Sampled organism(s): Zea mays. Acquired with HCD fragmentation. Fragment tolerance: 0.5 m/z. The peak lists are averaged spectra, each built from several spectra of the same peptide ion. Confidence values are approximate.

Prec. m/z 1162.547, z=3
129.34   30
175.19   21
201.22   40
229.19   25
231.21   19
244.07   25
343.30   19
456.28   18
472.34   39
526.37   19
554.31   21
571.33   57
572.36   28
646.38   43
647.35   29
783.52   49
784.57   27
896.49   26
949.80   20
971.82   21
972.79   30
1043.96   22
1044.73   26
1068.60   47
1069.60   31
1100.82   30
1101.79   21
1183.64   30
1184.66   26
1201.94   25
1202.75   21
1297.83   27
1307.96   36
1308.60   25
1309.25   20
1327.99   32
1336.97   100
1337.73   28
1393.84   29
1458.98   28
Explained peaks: y1 +R 175.19 | y5 646.38 | y6 +H 783.52 | y7 +L 896.49 | y9 +TA 1068.60 | y10 +D 1183.64 | y20 2+ 1100.82 | y22 2+ +SD 1201.94 | y24 2+ +PD 1307.96 | y27 3+ +MLG 972.79 | b2 +DL 229.19 | b4 +EN 472.34 | b5 +V 571.33 | y2-H2O 343.30 | b5-NH3 554.31 | a2 201.22 | y19 2+ or y29 3+ 1043.96 | y6 iso1 784.57 | y9 iso1 1069.60 | y10 iso1 1184.66
Top candidate: DLENVMLGPDSDIGSPDSSFLLDTALHGNNWR - 90%
Calculated mass: 3484.6205 Da
Intensity explained: 53%
Order not fixed by the main ion series: D1-L2, E3-N4, M6-G8, P9-D10, S11-D12, I13-L22, T24-A25, G28-W31